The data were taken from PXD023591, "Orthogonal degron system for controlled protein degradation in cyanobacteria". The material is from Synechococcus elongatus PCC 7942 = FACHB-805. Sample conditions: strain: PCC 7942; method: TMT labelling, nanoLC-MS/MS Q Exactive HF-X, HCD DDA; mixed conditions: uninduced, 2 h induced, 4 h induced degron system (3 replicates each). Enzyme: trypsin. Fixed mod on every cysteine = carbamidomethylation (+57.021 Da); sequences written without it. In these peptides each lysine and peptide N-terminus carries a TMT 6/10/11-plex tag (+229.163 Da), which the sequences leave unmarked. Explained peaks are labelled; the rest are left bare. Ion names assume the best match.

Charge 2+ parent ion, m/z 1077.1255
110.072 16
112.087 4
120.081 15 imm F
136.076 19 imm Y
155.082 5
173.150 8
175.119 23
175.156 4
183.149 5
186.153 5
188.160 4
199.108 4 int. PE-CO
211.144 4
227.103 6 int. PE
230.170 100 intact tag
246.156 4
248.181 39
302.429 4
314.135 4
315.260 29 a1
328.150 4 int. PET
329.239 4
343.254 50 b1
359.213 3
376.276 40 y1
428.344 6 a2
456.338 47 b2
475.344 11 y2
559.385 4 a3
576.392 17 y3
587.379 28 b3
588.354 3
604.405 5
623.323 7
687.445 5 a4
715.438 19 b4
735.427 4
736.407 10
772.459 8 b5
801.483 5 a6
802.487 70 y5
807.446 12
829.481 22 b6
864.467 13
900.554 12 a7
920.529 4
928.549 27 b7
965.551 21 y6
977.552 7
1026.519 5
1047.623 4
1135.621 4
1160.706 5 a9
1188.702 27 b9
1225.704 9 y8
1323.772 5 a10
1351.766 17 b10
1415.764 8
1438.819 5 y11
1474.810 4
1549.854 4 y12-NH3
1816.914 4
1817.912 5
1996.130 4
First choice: ILMQGGVFLYPETVK
Assignment confidence: high
PTMs: only the fixed ones
Theoretical neutral mass: 2152.2372 Da
Mass error: -0.3 ppm
Bond coverage: 12 of 14
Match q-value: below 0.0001
Protein's organism: Synechococcus elongatus
Residues the ladder does not order: F8-L9, P11-E12